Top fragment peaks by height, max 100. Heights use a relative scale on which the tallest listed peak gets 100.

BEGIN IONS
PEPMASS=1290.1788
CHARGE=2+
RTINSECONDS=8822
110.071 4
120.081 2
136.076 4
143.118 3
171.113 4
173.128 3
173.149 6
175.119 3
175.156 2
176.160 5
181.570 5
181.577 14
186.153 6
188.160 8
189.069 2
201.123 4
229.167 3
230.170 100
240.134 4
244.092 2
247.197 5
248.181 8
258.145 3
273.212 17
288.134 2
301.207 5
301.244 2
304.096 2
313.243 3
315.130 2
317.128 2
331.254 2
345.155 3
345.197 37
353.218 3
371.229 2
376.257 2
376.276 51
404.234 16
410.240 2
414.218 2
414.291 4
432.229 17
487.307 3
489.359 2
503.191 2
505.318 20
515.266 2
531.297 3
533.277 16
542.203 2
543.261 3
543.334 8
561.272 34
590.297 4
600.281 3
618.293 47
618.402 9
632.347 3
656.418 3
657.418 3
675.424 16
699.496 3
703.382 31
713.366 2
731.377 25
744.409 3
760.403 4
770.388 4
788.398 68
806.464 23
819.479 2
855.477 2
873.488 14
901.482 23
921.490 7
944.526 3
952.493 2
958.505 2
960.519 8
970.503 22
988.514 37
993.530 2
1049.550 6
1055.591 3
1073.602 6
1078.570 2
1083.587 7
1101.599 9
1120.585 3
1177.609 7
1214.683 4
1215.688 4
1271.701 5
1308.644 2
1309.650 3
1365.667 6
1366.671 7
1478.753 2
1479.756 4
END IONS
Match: [TMT6plex]-DSEGLGISIIGMGAGADMGLEK[TMT6plex] - high
Chemical formula: C104[13C]8H189N25[15N]2O37S2 | Monoisotopic mass: 2578.3388 Da | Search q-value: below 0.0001 | Protein match: Neurabin-2 (Ppp1r9b, Q6R891) | Observed mass: 2578.343 Da
Fragment matches: int(GL-CO) at 143.12 | int(GL) at 171.11 | int(IS-CO) at 173.13 | int(GM) at 189.07 | int(IS) at 201.12 | intact tag at 230.17 | int(GIS-H2O) at 240.13 | int(GAD) at 244.09 | int(GIS) at 258.15 | int(DMG) at 304.10 | int(AGAD) at 315.13 | int(GMGA) at 317.13 | b1 at 345.20 | int(LGIS) at 371.23 | y1 at 376.28 | a2 at 404.23 | b2-H2O at 414.22 | b2 at 432.23 | y2-H2O at 487.31 | y2 at 505.32 | a3 at 533.28 | b3-H2O at 543.26 | b3 at 561.27 | a4 at 590.30 | b4-H2O at 600.28 | b4 at 618.29 | y3 at 618.40 | y4-H2O at 657.42 | y4 at 675.42 | a5 at 703.38 | b5-H2O at 713.37 | b5 at 731.38 | a6 at 760.40 | b6-H2O at 770.39 | b6 at 788.40 | y5 at 806.46 | a7 at 873.49 | b7 at 901.48 | y6 at 921.49 | a8 at 960.52 | b8-H2O at 970.50 | b8 at 988.51 | y8 at 1049.55 | a9 at 1073.60 | b9-H2O at 1083.59 | b9 at 1101.60 | y9 at 1120.59 | y10 at 1177.61 | b10 at 1214.68 | b10 iso1 at 1215.69 | b11 at 1271.70 | y11 at 1308.64 | y11 iso1 at 1309.65 | y12 at 1365.67 | y12 iso1 at 1366.67 | y13 at 1478.75

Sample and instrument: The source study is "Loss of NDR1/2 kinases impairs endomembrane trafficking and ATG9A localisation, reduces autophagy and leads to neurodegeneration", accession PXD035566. The sample analysed here came from Mus musculus. Recorded for this sample: strain: C57BL/6J background; material: hippocampus; time: postnatal day 20; extract: total proteome (phospho-enrichment flow-through), high-pH reversed-phase fraction; tmt mix: 5 control and 5 Ndr1/2 double knockout hippocampi; fraction: high-pH fraction 4. Proteolysis was carried out with trypsin. Run on Orbitrap Eclipse, fragmented with HCD.